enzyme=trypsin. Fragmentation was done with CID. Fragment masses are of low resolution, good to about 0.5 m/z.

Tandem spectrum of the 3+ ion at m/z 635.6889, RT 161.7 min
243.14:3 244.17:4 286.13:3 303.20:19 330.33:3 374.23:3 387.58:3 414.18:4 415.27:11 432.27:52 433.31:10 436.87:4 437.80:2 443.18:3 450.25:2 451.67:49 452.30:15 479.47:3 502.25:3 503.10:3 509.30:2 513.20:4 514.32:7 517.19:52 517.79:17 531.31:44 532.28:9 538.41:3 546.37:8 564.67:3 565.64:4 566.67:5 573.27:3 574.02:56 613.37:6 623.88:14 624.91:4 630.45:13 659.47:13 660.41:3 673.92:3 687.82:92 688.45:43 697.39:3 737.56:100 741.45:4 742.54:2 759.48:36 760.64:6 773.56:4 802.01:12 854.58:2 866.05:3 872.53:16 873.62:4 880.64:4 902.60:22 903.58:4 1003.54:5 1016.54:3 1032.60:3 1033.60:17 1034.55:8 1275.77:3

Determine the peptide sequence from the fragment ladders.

For the precursor at m/z 635.6889 in charge state 3+, the neutral mass is 1904.045 Da.

Starting from water plus a proton (19.018), the y series reads from the C-terminus:
y2 303.20: +284.18 = a gap (could be F + H, or H + M(+15.99), or Q + R, in either order)
y3 432.27: +129.07 = E
y4 531.31: +99.04 = V
y5 630.45: +99.14 = V
y6 759.48: +129.03 = E
y7 872.53: +113.05 = L/I
y8 1003.54: +131.01 = M
The last y ion falls 901.51 short of MH+, which corresponds to unidentified residues

For the b series, read from the N-terminus and start from a proton (1.007):
b2 546.37: +545.36 = a gap (could be L/I + Q, after taking off the terminal +304.21, in either order)
b3 659.47: +113.10 = L/I
b4 773.56: +114.09 = N
b5 902.60: +129.04 = E
b6 1033.60: +131.00 = M
b8 1275.77: +242.17 = a gap (could be E + L/I, or N + Q, in either order)

From these steps alone: (545.36 Da)LNEMLEVVE(284.18 Da). Each L may be isoleucine.

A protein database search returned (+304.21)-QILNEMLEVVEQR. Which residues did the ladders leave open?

545.36 = (+304.21)-QI (calculated 545.350)
284.18 = QR (calculated 284.160)
Peptide mass: 1904.036 Da (calculated).

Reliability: almost certain, 99%
Ion assignments:
303.20 y2
414.18 y3-H2O
415.27 y3-NH3
432.27 y3
436.87 y7++
502.25 y8++
514.32 y4-NH3
517.19 b6++
531.31 y4
532.28 y4 iso1
546.37 b2
574.02 b7++
613.37 y5-NH3
623.88 y10++
630.45 y5
659.47 b3
660.41 b3 iso1
687.82 b9++
737.56 b10++
741.45 y6-H2O
742.54 y6-H2O iso1
759.48 y6
760.64 y6 iso1
773.56 b4
802.01 b11++
866.05 b12++
872.53 y7
873.62 y7 iso1
902.60 b5
903.58 b5 iso1
1003.54 y8
1016.54 b6-NH3
1033.60 b6
1034.55 b6 iso1
1275.77 b8